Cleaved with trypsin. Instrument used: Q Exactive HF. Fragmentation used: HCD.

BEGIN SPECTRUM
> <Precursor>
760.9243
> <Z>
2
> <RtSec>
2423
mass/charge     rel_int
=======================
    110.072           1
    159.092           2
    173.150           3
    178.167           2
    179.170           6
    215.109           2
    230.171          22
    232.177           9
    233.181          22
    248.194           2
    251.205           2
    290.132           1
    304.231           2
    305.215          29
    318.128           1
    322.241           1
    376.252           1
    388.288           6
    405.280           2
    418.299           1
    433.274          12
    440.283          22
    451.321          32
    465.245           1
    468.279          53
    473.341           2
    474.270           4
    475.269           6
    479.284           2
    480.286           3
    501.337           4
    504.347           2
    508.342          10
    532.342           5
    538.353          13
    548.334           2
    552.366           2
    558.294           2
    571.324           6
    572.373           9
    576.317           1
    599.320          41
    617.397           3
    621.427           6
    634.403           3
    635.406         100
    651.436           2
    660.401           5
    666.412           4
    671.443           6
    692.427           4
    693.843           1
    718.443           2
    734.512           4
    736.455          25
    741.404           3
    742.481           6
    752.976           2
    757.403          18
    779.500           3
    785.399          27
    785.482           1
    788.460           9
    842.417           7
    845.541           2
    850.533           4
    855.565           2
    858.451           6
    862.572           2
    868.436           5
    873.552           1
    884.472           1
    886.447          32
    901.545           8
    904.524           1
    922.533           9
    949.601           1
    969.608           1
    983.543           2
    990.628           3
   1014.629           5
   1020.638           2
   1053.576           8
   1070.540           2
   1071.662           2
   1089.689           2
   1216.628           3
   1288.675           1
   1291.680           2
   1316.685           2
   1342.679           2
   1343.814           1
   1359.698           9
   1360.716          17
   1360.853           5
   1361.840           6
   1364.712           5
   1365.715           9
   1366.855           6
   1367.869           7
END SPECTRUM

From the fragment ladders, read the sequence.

The precursor at m/z 760.9243 with charge 2+ has a neutral mass of 1519.834 Da.

y ladder (C-terminus first), start = water + proton (19.018):
y1 451.321: +432.303 = K(+304.21)
y2 538.353: +87.032 = S
y3 635.406: +97.053 = P
y4 736.455: +101.049 = T
y5 922.533: +186.078 = W
y6 1053.576: +131.043 = M
How far from the last y ion to MH+? 467.27 = Y with the terminal +304.21

b ladder as read from the N-terminus, with a proton (1.007) as the base:
b1 468.279: +467.272 = Y with the terminal +304.21
b2 599.320: +131.041 = M
b3 785.399: +186.079 = W
b4 886.447: +101.048 = T
b6 1070.540: +184.093 = tentatively P + S, order unknown
MH+ less water exceeds the last b ion by 432.29, corresponding to K(+304.21)

The peptide [+304.2071]-YMWTPSK[+304.2071] is the match, with a theoretical mass of 1519.835 Da.

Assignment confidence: secure, 99%
Annotation: 159.092 (imm W), 290.132 (int. MW-28), 305.215 (whole tag), 318.128 (int. MW), 440.283 (a1), 451.321 (y1), 468.279 (b1), 538.353 (y2), 571.324 (a2), 599.320 (b2), 617.397 (y3-18), 635.406 (y3), 718.443 (y4-18), 736.455 (y4), 757.403 (a3), 785.399 (b3), 858.451 (a4), 868.436 (b4-18), 886.447 (b4), 904.524 (y5-18), 922.533 (y5), 1053.576 (y6), 1070.540 (b6)